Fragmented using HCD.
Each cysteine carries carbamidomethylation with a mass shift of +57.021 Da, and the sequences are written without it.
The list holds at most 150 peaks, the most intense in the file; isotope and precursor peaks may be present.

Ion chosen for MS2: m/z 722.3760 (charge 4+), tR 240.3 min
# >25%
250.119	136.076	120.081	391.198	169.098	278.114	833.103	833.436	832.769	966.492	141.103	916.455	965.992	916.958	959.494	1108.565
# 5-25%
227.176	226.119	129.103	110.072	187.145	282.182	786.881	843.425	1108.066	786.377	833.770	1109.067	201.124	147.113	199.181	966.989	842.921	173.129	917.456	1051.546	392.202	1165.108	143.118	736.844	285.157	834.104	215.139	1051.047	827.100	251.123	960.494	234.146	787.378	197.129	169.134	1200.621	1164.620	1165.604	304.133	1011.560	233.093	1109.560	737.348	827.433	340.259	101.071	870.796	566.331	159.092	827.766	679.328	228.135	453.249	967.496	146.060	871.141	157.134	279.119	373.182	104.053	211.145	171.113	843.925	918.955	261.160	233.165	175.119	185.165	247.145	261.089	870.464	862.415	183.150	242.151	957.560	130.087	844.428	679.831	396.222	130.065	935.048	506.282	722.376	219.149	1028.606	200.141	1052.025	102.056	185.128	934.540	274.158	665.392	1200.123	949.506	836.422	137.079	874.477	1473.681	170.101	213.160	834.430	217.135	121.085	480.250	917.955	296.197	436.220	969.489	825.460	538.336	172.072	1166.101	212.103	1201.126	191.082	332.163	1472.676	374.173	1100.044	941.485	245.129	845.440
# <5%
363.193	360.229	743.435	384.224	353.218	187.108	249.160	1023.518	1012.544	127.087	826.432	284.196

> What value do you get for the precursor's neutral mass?
Take the m/z, subtract 1.00728, multiply what remains by 4, and you get 2885.475 Da.

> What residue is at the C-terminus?
Lysine, i.e. K.

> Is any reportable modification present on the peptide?
Negative.

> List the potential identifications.
NYLPAINGIVFLVDCADHERLLESK (firm)

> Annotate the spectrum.
ion	m/z
imm E	102.056
imm H	110.072
imm F	120.081
imm F iso1	121.085
y1-H2O	129.103
y1-NH3	130.087
imm Y	136.076
imm Y iso1	137.079
int PA-CO	141.103
int GI-CO	143.118
y1	147.113
int AI-CO	157.134
int PA	169.098
int PA iso1	170.101
int GI	171.113
int NG	172.072
int LP-CO	183.150
int AI	185.128
int IV-CO	185.165
int LL-CO	199.181
int IN-CO	200.141
int LP	211.145
int IV	213.160
int VF-CO	219.149
int LL	227.176
int IN	228.135
int FL-CO	233.165
y2	234.146
int VF	247.145
y6+++	249.160
a2	250.119
a2 iso1	251.123
b2-NH3	261.089
int FL	261.160
b2	278.114
b2 iso1	279.119
int LPA	282.182
int ING	285.157
int IVF	360.229
b3-NH3	374.173
int NGIV	384.224
b3	391.198
b3 iso1	392.202
int PAIN	396.222
int PAING	453.249
y8++	506.282
int PAINGI	566.331
y11++	679.328
y11++ iso1	679.831
parent++++	722.376
y12++	736.844
y12++ iso1	737.348
y13++	786.377
y13++ iso1	786.881
y13++ iso2	787.378
y22+++	832.769
y22+++ iso1	833.103
y22+++ iso2	833.436
y22+++ iso3	833.770
y14++	842.921
y14++ iso1	843.425
y14++ iso2	843.925
y14++ iso3	844.428
y23+++	870.464
y23+++ iso1	870.796
y15++	916.455
y15++ iso1	916.958
y15++ iso2	917.456
y15++ iso3	917.955
y16++	965.992
y16++ iso1	966.492
y16++ iso2	966.989
y16++ iso3	967.496
y8	1011.560
y18++	1051.047
y18++ iso1	1051.546
y19++	1108.066
y19++ iso1	1108.565
y19++ iso2	1109.067
y19++ iso3	1109.560
y21++	1200.123
y21++ iso1	1200.621
y21++ iso2	1201.126
y12	1472.676
y12 iso1	1473.681

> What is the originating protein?
Small COPII coat GTPase SAR1B (SAR1B, Q9Y6B6), residues 88 to 112.

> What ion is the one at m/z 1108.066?
Ion: y19++. m/z: 1108.066. Corresponds to the last 19 residues (NGIVFLVDCADHERLLESK), charge 2+.